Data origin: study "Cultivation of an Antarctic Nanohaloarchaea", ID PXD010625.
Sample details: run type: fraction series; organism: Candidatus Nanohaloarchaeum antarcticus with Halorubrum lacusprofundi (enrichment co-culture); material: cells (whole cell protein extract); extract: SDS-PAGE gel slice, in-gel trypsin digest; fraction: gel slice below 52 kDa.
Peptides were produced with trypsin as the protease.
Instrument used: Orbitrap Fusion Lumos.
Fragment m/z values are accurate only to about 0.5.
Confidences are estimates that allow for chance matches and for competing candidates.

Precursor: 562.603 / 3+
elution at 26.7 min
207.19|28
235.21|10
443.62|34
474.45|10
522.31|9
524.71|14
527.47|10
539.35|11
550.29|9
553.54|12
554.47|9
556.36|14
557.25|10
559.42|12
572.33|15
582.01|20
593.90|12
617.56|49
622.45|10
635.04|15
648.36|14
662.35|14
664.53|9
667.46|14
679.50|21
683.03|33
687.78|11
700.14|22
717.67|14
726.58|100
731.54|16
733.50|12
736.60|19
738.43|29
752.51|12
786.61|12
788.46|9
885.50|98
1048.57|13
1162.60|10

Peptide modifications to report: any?
No modification to report.

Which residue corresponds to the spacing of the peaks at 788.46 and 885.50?
gap=97.04; residue=proline (P); residue mass=97.05

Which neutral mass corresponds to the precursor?
1684.787 Da, i.e. (m/z − 1.00728) × 3.

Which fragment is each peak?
{"474.45": "y4", "731.54": "y6 +EK", "788.46": "y7 +G", "885.50": "y8 +P", "443.62": "y8^2", "1048.57": "y9 +Y", "524.71": "y9^2", "1162.60": "y10 +N", "582.01": "y10^2", "617.56": "y11^2 +A", "683.03": "y12^2 +M", "726.58": "y13^2 +S", "539.35": "y14^3 +Y", "235.21": "b2 +AY", "700.14": "b13^2", "207.19": "a2"}

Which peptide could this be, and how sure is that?
AYSMANYPGEKGELR
Estimated confidence: secure

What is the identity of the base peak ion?
m/z 726.58 is identified as y13^2, representing the last 13 residues (SMANYPGEKGELR), charge 2+.